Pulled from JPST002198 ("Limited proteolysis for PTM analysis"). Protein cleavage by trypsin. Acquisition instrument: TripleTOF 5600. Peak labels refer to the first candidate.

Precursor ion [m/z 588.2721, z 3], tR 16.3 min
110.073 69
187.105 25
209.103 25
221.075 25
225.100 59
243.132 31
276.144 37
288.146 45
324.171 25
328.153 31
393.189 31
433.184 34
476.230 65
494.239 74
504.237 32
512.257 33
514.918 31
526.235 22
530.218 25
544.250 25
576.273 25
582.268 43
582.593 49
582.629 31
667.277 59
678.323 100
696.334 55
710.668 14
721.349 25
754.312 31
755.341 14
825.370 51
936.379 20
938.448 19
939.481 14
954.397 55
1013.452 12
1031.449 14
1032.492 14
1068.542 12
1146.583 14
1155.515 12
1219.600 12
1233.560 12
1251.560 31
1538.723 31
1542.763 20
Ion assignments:
221.08 → y(2)+ +SD
530.22 → y(5)+ +HAT
667.28 → y(6)+ +H
754.31 → y(7)+ +S
954.40 → y(9)+ +EA
1251.56 → y(12)+ +PSL
1538.72 → y(15)+ +VST
225.10 → b(2)+ +HS
324.17 → b(3)+ +V
696.33 → b(7)+
938.45 → b(9)+ +LE
721.35 → b(14)++
936.38 → y(9)-H2O+
1233.56 → y(12)-H2O+
393.19 → b(4)-H2O+
494.24 → b(5)-H2O+
678.32 → b(7)-H2O+
582.27 → p-H2O+++
582.59 → p-NH3+++
209.10 → int. HA
110.07 → imm H
Call: HSVSTPSLEASHHATSD (confident)
Modifications: none
Molecular formula: C72H111N23O29
Calculated mass: 1761.7918 Da
Matched intensity: 56%
Backbone bonds with an ion: 11 of 16
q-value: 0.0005
Observed mass: 1761.794 Da
Order not shown by the fragments: H1-S2, S4-T5, P6-S7, H13-A14, S16-D17